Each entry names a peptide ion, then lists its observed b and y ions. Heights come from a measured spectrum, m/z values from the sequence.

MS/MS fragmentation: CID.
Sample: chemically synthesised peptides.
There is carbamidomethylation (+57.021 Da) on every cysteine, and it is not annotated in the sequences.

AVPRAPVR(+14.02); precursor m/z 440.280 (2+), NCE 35
171.113 10 <b2>
189.135 64 <y1>
288.203 2 <y2>
296.682 2 <b6++>
306.701 1 <y5++>
346.216 2 <b7++>
355.227 100 <y6++>
385.256 11 <y3>
404.761 5 <y7++>
424.267 20 <b4>
456.293 29 <y4>
495.304 4 <b5>
592.357 2 <b6>
691.425 87 <b7>
709.447 15 <y6>

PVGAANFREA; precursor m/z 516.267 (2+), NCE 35
197.128 14 <b2>
254.150 8 <b3>
325.187 10 <b4>
375.199 5 <y3>
396.224 6 <b5>
407.222 4 <b8++>
467.741 6 <y9++>
471.743 15 <b9++>
522.267 6 <y4>
636.310 17 <y5>
657.336 1 <b7>
707.347 27 <y6>
778.384 7 <y7>
813.437 2 <b8>
835.406 100 <y8>
934.474 9 <y9>

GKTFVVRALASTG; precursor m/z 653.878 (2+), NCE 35
186.124 4 <b2>
264.119 5 <y3>
287.171 5 <b3>
316.692 7 <b6++>
335.156 4 <y4>
387.727 2 <y8++>
394.742 1 <b7++>
430.261 5 <b8++>
434.240 10 <b4>
437.261 1 <y9++>
448.240 4 <y5>
486.803 23 <b9++>
519.277 6 <y6>
522.322 40 <b10++>
533.308 17 <b5>
561.319 4 <y11++>
565.838 63 <b11++>
616.362 49 <b12++>
625.367 100 <y12++>
632.377 31 <b6>
675.378 25 <y7>
774.447 47 <y8>
788.478 19 <b7>
859.515 16 <b8>
873.515 31 <y9>
972.599 77 <b9>
1020.584 31 <y10>
1043.636 45 <b10>
1121.631 52 <y11>
1130.668 10 <b11>

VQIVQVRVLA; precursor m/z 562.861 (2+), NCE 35
203.139 3 <y2>
228.134 21 <b2>
279.192 1 <y5++>
302.207 2 <y3>
341.218 15 <b3>
412.261 11 <b7++>
440.287 13 <b4>
449.298 4 <y8++>
458.309 20 <y4>
461.795 40 <b8++>
513.327 16 <y9++>
518.337 100 <b9++>
557.377 11 <y5>
667.414 12 <b6>
685.436 24 <y6>
784.504 33 <y7>
823.515 10 <b7>
897.588 46 <y8>
922.583 16 <b8>